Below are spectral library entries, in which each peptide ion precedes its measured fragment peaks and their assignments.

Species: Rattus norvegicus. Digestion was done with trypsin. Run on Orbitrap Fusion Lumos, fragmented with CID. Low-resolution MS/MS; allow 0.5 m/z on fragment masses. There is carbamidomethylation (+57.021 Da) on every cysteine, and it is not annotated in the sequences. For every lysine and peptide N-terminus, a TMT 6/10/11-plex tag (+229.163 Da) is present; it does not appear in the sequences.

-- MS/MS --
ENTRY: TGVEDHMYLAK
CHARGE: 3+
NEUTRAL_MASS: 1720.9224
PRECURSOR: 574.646
230.22/2,
267.11/2,
351.91/2,
376.26/19 <y1>,
377.19/2 <y1 isotope>,
420.79/22,
421.55/2,
425.71/3 <b6-18^2>,
432.18/2,
434.82/100 <b6^2>,
446.21/3,
447.27/53 <y2>,
448.23/4 <y2 isotope>,
472.57/2,
481.49/3,
484.38/2,
486.30/8,
491.38/6,
495.37/3,
496.33/9 <y6^2>,
500.18/54 <b7^2>,
500.81/13,
508.91/3,
542.10/2,
544.47/2,
545.26/2,
552.56/2,
553.78/13 <y7^2>,
554.53/3,
558.67/5,
559.56/5,
560.39/43 <y3>,
561.36/5 <y3 isotope>,
562.69/5,
563.83/2,
565.51/7,
566.19/2,
567.67/7,
568.63/29 <parent-18^3>,
581.80/36 <b8^2>,
582.52/6,
616.29/14 <b4>,
617.13/3 <b4 isotope>,
624.37/6,
633.37/2,
638.39/47 <b9^2>,
639.43/2,
660.08/2,
673.86/18 <b10^2>,
722.31/3,
723.42/53 <y4>,
724.39/13 <y4 isotope>,
731.36/21 <b5>,
732.36/5 <b5 isotope>,
782.21/10,
782.98/6,
850.34/2,
854.49/13 <y5>,
855.48/2 <y5 isotope>,
868.38/12 <b6>,
869.34/2 <b6 isotope>,
989.51/3,
990.53/4,
991.52/3
Estimated confidence: 0.99